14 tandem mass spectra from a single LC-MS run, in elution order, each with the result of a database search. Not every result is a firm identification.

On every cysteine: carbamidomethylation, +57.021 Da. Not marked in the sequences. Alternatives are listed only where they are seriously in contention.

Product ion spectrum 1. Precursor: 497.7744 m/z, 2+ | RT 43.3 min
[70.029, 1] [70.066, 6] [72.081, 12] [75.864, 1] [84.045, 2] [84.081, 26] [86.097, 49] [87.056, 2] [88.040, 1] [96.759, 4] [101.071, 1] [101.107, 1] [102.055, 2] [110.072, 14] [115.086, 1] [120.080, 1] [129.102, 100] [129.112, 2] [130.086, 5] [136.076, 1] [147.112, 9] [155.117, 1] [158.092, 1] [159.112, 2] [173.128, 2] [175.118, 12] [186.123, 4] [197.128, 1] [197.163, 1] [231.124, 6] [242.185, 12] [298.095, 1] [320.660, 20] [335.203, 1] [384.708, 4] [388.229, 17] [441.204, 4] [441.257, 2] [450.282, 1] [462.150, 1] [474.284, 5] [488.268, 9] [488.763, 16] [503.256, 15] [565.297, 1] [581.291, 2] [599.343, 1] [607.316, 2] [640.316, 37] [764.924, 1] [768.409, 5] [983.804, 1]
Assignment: (+42.01)-ALKHDGGVR
Estimated confidence: 0.90
Monoisotopic mass: 993.5356 Da
Assigned peaks: 175.118 [y1 +R]; 388.229 [y4 +GGV]; 503.256 [y5 +D]; 640.316 [y6 +H]; 320.660 [y6 2+]; 768.409 [y7 +K]; 384.708 [y7 2+]; 607.316 [b5]; 158.092 [y1-NH3]; 474.284 [b4-H2O]; 488.763 [precursor-H2O 2+]; 242.185 [LK internal]; 72.081 [Imm-V]; 84.081 [Imm-K-NH3]; 86.097 [Imm-L/I]; 88.040 [Imm-D]; 101.107 [Imm-K]; 110.072 [Imm-H]; 129.112 [Imm-R]

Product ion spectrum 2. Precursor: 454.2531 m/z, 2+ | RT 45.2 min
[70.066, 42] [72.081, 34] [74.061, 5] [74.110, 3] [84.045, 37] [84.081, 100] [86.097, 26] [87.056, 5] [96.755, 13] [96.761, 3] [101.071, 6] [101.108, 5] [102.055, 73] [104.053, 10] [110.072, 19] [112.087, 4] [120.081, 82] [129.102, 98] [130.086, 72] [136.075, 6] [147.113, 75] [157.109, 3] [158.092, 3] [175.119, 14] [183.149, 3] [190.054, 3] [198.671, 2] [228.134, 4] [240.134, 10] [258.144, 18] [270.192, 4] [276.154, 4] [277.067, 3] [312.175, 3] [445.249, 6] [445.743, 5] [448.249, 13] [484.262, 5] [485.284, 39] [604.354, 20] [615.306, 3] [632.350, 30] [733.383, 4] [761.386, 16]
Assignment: RITNFEK
Estimated confidence: 0.65
Assigned peaks: 147.113 [y1 +K]; 276.154 [y2 +E]; 270.192 [b2 +RI]; 485.284 [b4 +TN]; 632.350 [b5 +F]; 761.386 [b6 +E]; 129.102 [y1-H2O]; 130.086 [y1-NH3]; 258.144 [y2-H2O]; 733.383 [y6-H2O]; 604.354 [a5]; 445.249 [precursor-H2O 2+]; 445.743 [precursor-NH3 2+]; 74.061 [Imm-T]; 84.045 [Imm-E-H2O]; 84.081 [Imm-K-NH3]; 86.097 [Imm-L/I]; 87.056 [Imm-N]; 101.108 [Imm-K]; 102.055 [Imm-E]; 112.087 [Imm-R-NH3]; 120.081 [Imm-F]

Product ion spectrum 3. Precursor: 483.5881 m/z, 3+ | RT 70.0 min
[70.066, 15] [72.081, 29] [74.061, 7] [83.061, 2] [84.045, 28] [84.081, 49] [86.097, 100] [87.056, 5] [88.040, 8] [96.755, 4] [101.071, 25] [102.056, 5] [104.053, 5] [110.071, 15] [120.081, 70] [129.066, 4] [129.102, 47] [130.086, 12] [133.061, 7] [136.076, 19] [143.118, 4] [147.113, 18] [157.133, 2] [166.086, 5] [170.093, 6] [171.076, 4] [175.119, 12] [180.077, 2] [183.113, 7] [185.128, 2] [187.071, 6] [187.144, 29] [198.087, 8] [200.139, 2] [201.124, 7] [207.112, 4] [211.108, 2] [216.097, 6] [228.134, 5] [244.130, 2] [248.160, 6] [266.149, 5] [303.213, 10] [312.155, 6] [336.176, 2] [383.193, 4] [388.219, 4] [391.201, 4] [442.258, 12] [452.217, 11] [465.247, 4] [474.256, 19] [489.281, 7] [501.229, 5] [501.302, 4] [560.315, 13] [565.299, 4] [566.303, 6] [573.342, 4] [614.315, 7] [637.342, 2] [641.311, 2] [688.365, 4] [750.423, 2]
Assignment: KDAADLFQAGEKR
Estimated confidence: 0.95
Monoisotopic mass: 1447.7419 Da
Assigned peaks: 175.119 [y1 +R]; 303.213 [y2 +K]; 489.281 [y4 +GE]; 560.315 [y5 +A]; 688.365 [y6 +Q]; 244.130 [b2 +KD]; 501.229 [b5 +AAD]; 614.315 [b6 +L]; 336.176 [y6-NH3 2+]; 84.045 [Imm-E-H2O]; 84.081 [Imm-K-NH3]; 86.097 [Imm-L/I]; 88.040 [Imm-D]; 101.071 [Imm-Q]; 102.056 [Imm-E]; 120.081 [Imm-F]

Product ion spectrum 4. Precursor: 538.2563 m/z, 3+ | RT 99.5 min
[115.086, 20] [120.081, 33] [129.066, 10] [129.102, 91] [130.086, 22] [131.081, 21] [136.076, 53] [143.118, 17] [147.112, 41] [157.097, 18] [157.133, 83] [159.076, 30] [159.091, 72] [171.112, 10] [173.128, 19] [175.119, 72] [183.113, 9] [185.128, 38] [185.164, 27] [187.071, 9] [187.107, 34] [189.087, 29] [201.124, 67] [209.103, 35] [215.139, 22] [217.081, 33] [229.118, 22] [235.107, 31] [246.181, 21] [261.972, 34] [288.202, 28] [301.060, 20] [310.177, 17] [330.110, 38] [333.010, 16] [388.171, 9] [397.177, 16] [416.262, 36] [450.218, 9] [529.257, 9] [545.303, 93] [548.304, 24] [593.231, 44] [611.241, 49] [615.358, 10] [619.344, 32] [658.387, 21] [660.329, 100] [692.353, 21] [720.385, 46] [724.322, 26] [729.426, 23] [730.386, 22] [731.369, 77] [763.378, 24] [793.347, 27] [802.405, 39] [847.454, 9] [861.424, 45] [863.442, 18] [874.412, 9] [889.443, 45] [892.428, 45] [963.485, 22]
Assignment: no reliable match

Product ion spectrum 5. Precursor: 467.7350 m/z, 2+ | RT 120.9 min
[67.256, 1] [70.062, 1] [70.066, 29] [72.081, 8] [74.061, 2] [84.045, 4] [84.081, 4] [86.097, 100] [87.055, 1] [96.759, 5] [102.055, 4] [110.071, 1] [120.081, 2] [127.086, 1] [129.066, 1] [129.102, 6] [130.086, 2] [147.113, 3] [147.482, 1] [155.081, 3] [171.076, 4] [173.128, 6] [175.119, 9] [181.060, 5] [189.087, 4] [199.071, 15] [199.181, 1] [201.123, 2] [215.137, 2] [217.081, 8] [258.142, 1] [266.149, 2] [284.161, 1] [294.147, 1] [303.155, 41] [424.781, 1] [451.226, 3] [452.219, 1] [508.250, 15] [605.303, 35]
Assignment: ESLPGFER
Estimated confidence: 0.75
Assigned peaks: 175.119 [y1 +R]; 451.226 [y3 +FE]; 508.250 [y4 +G]; 605.303 [y5 +P]; 303.155 [y5 2+]; 217.081 [b2 +ES]; 294.147 [y5-H2O 2+]; 199.071 [b2-H2O]; 102.055 [a1]; 189.087 [a2]; 127.086 [PG-CO internal]; 155.081 [PG internal]; 173.128 [SL-CO internal]; 201.123 [SL internal]; 70.066 [Imm-P]; 84.045 [Imm-E-H2O]; 86.097 [Imm-L/I]; 120.081 [Imm-F]

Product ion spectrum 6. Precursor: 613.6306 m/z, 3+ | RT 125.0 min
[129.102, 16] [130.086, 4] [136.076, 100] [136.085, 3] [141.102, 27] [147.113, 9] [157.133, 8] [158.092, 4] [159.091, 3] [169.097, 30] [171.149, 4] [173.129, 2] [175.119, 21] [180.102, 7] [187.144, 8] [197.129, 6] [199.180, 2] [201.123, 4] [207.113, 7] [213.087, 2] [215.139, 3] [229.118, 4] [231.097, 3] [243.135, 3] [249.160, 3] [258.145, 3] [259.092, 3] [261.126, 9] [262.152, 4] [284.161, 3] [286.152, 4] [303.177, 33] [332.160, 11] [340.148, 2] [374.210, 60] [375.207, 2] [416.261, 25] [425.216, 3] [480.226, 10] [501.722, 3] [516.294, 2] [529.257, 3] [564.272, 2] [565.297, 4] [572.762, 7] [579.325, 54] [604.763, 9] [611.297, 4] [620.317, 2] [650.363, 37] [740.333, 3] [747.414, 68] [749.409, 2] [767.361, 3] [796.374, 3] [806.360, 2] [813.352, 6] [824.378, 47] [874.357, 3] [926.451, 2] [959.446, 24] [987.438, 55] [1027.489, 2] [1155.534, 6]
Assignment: no peptide assigned

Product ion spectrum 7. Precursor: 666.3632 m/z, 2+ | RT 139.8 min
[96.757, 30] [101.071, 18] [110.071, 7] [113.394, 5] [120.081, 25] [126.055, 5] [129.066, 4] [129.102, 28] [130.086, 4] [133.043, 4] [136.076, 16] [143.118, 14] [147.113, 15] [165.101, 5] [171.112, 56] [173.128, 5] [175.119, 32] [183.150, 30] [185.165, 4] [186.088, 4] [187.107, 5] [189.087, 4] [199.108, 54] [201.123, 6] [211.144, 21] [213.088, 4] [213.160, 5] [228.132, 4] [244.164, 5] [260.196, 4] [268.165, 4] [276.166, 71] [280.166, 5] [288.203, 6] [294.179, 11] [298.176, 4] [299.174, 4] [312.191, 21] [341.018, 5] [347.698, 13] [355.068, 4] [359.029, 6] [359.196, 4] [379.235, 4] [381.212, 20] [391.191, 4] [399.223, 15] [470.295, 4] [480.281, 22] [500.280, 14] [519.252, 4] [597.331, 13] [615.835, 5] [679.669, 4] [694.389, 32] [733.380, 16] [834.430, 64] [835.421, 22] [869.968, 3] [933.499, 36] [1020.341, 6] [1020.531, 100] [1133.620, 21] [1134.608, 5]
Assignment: unknown

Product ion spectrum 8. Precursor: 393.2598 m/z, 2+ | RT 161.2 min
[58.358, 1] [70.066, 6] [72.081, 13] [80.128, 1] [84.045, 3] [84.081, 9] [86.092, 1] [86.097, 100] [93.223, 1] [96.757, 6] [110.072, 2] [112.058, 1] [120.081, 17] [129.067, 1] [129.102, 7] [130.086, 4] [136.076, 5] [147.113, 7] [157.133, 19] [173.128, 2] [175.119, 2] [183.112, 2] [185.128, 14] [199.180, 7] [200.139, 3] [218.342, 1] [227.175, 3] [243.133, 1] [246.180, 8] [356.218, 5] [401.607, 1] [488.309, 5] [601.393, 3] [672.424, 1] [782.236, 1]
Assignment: LALLEVK
Estimated confidence: 0.80
Also possible: LALIEVK (confidence 0.05)
Assigned peaks (top candidate): 147.113 [y1 +K]; 246.180 [y2 +V]; 488.309 [y4 +LE]; 601.393 [y5 +L]; 672.424 [y6 +A]; 185.128 [b2 +LA]; 129.102 [y1-H2O]; 130.086 [y1-NH3]; 157.133 [a2]; 199.180 [LL-CO internal]; 227.175 [LL internal]; 243.133 [LE internal]; 356.218 [LLE internal]; 72.081 [Imm-V]; 84.045 [Imm-E-H2O]; 84.081 [Imm-K-NH3]; 86.097 [Imm-L/I]

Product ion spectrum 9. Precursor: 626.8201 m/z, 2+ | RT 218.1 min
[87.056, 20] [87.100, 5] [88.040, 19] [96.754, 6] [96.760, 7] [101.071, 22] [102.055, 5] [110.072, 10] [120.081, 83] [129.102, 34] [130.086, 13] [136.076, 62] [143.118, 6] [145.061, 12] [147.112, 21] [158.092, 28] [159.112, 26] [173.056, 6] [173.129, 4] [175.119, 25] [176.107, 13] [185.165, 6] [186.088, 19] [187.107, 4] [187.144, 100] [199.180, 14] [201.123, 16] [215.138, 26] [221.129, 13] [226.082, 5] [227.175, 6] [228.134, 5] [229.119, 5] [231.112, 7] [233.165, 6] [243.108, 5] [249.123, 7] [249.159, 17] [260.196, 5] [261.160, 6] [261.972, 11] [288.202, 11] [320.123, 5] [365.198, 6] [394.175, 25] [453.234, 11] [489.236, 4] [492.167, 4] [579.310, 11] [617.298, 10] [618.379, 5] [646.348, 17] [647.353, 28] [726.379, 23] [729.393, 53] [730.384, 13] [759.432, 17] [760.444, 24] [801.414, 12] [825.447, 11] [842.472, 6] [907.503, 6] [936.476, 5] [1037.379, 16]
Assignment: NANQVFGDFLK
Estimated confidence: 0.95
Monoisotopic mass: 1251.6248 Da
Assigned peaks: 147.112 [y1 +K]; 260.196 [y2 +L]; 579.310 [y5 +GDF]; 726.379 [y6 +F]; 825.447 [y7 +V]; 186.088 [b2 +NA]; 129.102 [y1-H2O]; 130.086 [y1-NH3]; 936.476 [y8-NH3]; 87.056 [a1]; 158.092 [a2]; 320.123 [FGD internal]; 88.040 [Imm-D]; 101.071 [Imm-Q]; 120.081 [Imm-F]

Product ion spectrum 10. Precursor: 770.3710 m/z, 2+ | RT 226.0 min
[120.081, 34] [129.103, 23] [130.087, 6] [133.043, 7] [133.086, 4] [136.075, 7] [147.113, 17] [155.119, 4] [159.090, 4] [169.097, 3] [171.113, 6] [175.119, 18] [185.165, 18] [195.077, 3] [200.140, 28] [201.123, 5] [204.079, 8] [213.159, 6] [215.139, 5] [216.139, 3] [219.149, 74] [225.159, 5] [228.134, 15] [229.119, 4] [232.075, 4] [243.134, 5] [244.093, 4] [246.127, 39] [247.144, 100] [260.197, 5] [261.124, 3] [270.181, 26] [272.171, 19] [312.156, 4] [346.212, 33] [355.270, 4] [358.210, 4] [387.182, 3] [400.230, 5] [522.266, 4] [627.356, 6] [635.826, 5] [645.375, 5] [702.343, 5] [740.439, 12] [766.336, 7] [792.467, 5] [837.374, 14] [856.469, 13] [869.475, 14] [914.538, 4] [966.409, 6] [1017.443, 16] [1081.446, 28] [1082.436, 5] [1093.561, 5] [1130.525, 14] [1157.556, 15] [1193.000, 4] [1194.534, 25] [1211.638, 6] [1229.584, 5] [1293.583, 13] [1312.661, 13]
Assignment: no confident match

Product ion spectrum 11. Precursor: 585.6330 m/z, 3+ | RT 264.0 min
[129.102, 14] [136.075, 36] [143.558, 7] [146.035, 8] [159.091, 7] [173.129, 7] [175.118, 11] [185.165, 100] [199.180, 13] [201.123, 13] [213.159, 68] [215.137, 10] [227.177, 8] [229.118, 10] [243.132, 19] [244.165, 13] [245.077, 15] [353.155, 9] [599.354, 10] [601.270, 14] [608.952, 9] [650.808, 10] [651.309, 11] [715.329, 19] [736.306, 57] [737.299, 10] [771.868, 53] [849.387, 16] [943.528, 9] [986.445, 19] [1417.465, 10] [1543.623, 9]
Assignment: unassigned

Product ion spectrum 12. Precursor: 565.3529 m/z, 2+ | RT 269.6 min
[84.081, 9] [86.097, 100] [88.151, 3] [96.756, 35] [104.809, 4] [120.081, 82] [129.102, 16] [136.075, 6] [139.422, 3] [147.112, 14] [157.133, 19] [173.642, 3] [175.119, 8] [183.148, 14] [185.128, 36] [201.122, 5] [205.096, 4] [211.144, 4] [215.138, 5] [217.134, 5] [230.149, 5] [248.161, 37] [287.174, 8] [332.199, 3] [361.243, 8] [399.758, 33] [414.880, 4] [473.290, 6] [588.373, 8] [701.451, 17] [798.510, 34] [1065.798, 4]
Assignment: IAFPISLAVAK
Estimated confidence: 0.85
Monoisotopic mass: 1128.6907 Da
Assigned peaks: 147.112 [y1 +K]; 588.373 [y6]; 701.451 [y7 +I]; 798.510 [y8 +P]; 399.758 [y8 2+]; 473.290 [y9 2+ +F]; 185.128 [b2 +IA]; 332.199 [b3 +F]; 129.102 [y1-H2O]; 201.122 [y2-NH3]; 157.133 [a2]; 183.148 [PI-CO internal]; 211.144 [PI internal]; 84.081 [Imm-K-NH3]; 86.097 [Imm-L/I]; 120.081 [Imm-F]

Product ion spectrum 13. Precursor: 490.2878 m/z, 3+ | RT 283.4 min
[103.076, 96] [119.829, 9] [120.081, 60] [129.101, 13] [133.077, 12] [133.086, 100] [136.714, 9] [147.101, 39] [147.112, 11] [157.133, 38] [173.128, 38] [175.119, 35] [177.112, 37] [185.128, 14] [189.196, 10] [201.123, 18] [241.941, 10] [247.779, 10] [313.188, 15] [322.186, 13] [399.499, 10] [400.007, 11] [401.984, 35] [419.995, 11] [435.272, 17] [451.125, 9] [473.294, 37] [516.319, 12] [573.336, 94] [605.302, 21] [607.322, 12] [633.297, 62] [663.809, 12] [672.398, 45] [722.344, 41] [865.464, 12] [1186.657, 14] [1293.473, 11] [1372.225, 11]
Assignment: ALQSVGQIVGEVLR
Estimated confidence: 0.90
Monoisotopic mass: 1467.8409 Da
Assigned peaks: 175.119 [y1 +R]; 516.319 [y4 +EVL]; 573.336 [y5 +G]; 672.398 [y6 +V]; 185.128 [b2 +AL]; 313.188 [b3 +Q]; 157.133 [a2]

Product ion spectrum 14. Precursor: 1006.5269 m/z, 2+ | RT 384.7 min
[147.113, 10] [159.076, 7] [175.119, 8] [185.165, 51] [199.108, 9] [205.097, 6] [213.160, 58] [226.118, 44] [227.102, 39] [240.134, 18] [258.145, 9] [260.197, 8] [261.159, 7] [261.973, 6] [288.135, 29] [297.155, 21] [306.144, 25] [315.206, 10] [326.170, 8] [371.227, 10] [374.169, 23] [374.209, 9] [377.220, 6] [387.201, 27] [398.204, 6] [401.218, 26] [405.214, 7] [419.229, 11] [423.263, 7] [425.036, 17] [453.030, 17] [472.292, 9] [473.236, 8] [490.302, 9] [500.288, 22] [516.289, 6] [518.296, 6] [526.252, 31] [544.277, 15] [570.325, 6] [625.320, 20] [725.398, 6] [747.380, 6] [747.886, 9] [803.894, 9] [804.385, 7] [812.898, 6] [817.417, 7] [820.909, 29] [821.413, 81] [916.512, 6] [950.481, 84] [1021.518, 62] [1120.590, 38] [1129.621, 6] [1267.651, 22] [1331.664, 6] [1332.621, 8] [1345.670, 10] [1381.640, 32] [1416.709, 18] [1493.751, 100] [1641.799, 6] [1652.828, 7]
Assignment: no confident match

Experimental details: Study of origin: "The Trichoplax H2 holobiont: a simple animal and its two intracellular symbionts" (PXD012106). This one is from Trichoplax sp. H2. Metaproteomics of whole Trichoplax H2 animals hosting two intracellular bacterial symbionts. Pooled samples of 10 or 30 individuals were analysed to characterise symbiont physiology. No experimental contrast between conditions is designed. Recorded for this sample: material: whole animals. Proteins were proteolysed with trypsin. For these measurements the instrument was Q Exactive and fragmentation was done by HCD.